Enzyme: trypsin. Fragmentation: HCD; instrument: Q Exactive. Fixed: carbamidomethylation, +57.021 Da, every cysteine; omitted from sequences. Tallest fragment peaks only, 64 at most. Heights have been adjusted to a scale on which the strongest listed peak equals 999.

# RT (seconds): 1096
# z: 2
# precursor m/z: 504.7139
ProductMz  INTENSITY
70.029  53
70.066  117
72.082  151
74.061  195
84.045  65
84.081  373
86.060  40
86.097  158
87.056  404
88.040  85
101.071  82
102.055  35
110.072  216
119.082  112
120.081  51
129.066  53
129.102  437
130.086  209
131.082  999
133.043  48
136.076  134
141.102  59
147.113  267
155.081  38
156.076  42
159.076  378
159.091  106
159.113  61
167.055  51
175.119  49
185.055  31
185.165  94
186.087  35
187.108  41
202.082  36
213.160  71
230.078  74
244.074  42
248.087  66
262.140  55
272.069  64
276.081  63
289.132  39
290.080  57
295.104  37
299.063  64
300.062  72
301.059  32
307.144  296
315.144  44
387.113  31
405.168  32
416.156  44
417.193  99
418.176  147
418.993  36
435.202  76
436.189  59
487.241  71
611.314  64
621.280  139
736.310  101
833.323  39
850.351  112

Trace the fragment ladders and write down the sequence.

Taking the precursor at m/z 504.7139 with its charge of 2+, we get a neutral mass of 1007.413 Da.

y ions: C-terminus first, starting mass water plus a proton (19.018):
y1 147.113: +128.095 = K
y2 307.144: +160.031 = C(+57.02)
y3 435.202: +128.058 = Q
y4 621.280: +186.078 = W
y5 736.310: +115.030 = D
y6 850.351: +114.041 = N
Spacing between the final y ion and MH+: 158.07 = perhaps A + S, or G + T (order unknown)

Sequence with mass gaps: [gap 158.07]NDWQCK.

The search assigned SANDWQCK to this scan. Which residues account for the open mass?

158.07 = SA (calculated 158.069)
Peptide mass: 1007.413 Da (calculated).

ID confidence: secure
Fragment ions:
147.113 → y1
307.144 → y2
435.202 → y3
621.280 → y4
736.310 → y5
850.351 → y6
159.076 → b2
129.102 → y1-H2O
130.086 → y1-NH3
289.132 → y2-H2O
417.193 → y3-H2O
418.176 → y3-NH3
833.323 → y6-NH3
131.082 → a2
416.156 → int NDW
84.045 → imm Q-NH3
84.081 → imm K-NH3
87.056 → imm N
88.040 → imm D
101.071 → imm Q
133.043 → imm C(cam)
159.091 → imm W